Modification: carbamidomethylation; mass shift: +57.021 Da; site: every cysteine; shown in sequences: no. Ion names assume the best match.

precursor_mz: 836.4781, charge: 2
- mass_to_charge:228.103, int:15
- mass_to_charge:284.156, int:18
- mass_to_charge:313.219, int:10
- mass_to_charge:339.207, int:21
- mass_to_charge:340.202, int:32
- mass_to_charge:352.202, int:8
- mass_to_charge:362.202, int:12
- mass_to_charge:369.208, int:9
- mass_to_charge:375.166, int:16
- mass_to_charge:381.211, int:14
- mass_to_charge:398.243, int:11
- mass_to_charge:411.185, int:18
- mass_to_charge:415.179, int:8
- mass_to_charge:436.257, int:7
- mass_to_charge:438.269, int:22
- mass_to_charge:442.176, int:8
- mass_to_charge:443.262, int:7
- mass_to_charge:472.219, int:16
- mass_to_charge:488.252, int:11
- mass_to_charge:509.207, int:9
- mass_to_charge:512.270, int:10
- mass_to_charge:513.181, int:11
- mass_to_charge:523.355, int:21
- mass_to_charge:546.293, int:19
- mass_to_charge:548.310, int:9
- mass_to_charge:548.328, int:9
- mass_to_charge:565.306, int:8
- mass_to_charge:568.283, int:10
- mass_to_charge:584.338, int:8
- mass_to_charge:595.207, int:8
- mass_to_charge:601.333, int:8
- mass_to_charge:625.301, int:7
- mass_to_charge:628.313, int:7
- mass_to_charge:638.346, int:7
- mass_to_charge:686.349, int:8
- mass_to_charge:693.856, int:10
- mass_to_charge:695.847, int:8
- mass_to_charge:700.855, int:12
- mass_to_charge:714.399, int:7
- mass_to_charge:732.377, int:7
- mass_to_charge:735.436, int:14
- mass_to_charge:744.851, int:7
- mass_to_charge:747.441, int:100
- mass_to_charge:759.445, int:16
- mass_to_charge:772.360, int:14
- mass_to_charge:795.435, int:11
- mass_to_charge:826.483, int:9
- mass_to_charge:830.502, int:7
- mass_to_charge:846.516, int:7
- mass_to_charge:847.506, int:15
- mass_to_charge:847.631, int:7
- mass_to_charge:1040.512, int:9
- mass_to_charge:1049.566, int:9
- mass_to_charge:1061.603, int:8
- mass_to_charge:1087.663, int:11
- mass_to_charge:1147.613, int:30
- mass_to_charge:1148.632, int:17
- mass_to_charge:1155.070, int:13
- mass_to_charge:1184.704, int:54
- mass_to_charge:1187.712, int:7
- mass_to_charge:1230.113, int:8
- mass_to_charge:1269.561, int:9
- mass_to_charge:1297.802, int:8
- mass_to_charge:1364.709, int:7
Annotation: 747.441 y6, 846.516 y7, 1087.663 y9, 1184.704 y10, 1297.802 y11, 375.166 b3, 488.252 b4, 584.338 y10-NH3^2, 438.269 internal PLQV, 601.333 internal PLQVY
First choice: TLCLPLQVPLQVYK [0.90]
Modified residues: only the fixed ones
Elemental formula: C78H130N18O20S
Calculated mass: 1670.9429 Da
Precursor error: -0.8 ppm
Matched intensity: 28%
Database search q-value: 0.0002
Residues the ladder does not order: T1-C3, L6-Q7, P9-K14

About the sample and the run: Material from Mus musculus was analysed. The sample: material: sperm from caudal epididymis; time: 8 weeks old; multiplexed genotypes: Tmem232 knockout and wild type. Digestion protease: trypsin. The measurements were made on timsTOF Pro. Note that fragments of known charge are reported as if singly charged.